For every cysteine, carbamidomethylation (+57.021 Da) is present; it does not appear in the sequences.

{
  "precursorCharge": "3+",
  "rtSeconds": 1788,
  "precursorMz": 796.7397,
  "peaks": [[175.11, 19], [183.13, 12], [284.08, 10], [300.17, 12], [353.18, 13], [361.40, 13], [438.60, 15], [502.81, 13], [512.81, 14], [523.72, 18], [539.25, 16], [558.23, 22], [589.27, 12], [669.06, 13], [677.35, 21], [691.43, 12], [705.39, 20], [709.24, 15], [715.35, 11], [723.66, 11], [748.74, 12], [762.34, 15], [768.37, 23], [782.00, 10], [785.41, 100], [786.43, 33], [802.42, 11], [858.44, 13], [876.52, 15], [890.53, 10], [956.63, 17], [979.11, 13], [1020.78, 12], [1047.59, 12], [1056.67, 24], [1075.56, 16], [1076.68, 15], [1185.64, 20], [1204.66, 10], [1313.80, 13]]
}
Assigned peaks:
175.11  y1 +R
361.40  y2 +W
589.27  y4 +EV
785.41  y6 +PV
1056.67  y9 +TGI
1185.64  y10 +E
1313.80  y11 +Q
558.23  b6
705.39  b7 +F
353.18  b7++
762.34  b8 +G
876.52  b9 +N
502.81  b10++ +Q
1075.56  b11 +A
802.42  b16++
284.08  b3-NH3
858.44  b9-H2O
677.35  a7
786.43  y6 13C
Assignment: SRGTGVFGNQAQETGIPVEVWR - 99%
Mods: none
Calculated mass: 2387.1982 Da
Precursor mass error: -0.4 ppm
Share of listed intensity explained: 59%
From protein: methionine--tRNA ligase (CHLRE_02g087950v5, A0A2K3E124)
Measured neutral mass: 2387.197 Da
Residues whose order the peaks leave open: S1-V6, T14-I16, P17-V18, E19-V20

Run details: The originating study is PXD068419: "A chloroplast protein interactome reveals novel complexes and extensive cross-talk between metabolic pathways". Sample from Chlamydomonas reinhardtii. Sample conditions: material: cells; genotype: expressing Venus-3xFLAG-tagged chloroplast protein; treatment: anti-FLAG affinity purification; medium: TP medium, air bubbling, 150 umol photons m-2 s-1 light; extract: FLAG pull-down eluate, in-gel tryptic digest. The protease here was trypsin. What were the spectra measured on? Orbitrap Fusion Lumos. Fragment m/z values are accurate only to about 0.5.